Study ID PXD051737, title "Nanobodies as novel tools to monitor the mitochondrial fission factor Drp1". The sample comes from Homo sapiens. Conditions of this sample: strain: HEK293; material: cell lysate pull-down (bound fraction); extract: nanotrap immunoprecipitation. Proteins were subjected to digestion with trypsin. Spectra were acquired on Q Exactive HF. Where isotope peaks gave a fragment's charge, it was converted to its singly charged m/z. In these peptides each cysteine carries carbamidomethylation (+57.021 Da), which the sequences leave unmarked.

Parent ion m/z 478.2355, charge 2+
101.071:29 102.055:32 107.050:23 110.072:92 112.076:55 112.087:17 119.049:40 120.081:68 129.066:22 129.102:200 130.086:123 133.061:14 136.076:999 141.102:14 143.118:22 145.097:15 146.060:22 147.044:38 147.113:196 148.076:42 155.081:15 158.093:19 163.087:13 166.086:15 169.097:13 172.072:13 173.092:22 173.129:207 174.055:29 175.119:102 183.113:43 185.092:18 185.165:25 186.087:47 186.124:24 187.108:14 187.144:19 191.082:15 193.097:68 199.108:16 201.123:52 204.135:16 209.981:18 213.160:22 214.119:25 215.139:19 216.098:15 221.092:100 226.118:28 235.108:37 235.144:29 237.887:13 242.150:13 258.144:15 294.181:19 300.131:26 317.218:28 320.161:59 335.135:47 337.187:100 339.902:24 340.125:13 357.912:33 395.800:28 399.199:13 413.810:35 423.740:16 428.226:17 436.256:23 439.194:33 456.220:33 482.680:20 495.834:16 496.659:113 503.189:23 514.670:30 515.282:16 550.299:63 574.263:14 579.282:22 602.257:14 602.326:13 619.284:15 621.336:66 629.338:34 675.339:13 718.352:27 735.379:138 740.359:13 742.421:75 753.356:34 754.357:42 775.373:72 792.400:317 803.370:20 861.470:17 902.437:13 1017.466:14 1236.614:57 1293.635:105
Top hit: YGNANVW[+3.9949]K
Reliability: 90%
Modifications: oxidation to kynurenine on W7 | Theoretical neutral mass: 954.4559 Da | Share of listed intensity explained: 55% | Backbone bonds with an ion: 7 of 7 | Residues the ladder does not order: none
Fragment ions: 129.10: y1-H2O | 130.09: y1-NH3 | 136.08: imm Y | 147.11: y1 | 158.09: NA-CO internal | 172.07: GN internal | 186.09: NA internal | 186.12: NV-CO internal | 193.10: a2 | 214.12: NV internal | 221.09: b2 | 300.13: NAN internal | 320.16: y2-NH3 | 335.14: b3 | 337.19: y2 | 399.20: NANV internal | 436.26: y3 | 503.19: b5-NH3 | 550.30: y4 | 602.26: b6-NH3 | 619.28: b6 | 621.34: y5 | 718.35: y6-NH3 | 735.38: y6 | 775.37: y7-NH3 | 792.40: y7